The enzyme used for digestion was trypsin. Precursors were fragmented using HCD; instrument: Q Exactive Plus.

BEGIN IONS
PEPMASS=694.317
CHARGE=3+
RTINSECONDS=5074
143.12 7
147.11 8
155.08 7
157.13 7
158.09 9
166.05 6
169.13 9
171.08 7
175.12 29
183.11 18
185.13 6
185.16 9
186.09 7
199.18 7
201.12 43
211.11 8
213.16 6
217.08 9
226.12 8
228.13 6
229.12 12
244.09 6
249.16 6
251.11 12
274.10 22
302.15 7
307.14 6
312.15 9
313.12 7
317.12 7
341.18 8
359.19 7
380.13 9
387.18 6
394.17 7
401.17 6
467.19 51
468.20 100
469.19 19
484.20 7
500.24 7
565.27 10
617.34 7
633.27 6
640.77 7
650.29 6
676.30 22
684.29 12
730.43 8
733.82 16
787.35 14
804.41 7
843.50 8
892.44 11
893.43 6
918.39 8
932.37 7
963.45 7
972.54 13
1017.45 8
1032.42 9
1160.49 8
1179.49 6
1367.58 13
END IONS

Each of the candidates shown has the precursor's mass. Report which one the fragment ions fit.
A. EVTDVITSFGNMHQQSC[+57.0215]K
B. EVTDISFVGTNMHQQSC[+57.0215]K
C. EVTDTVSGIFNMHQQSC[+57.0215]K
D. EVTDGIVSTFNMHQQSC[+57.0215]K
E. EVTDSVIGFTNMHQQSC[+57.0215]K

Select D (EVTDGIVSTFNMHQQSC[+57.0215]K). Matched fragment ions of the b and y series: 8 for A, 8 for B, 9 for C, 13 for D and 9 for E.

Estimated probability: 99%
Annotation: 147.11 y(1), 307.14 y(2), 394.17 y(3), 650.29 y(5), 787.35 y(6), 918.39 y(7), 1032.42 y(8), 1179.49 y(9), 640.77 y(10)^2, 1367.58 y(11), 684.29 y(11)^2, 733.82 y(12)^2, 229.12 b(2), 633.27 y(5)-NH3, 211.11 b(2)-H2O, 312.15 b(3)-H2O, 484.20 b(5)-H2O, 201.12 a(2), 274.10 internal-TDG, 387.18 internal-TDGI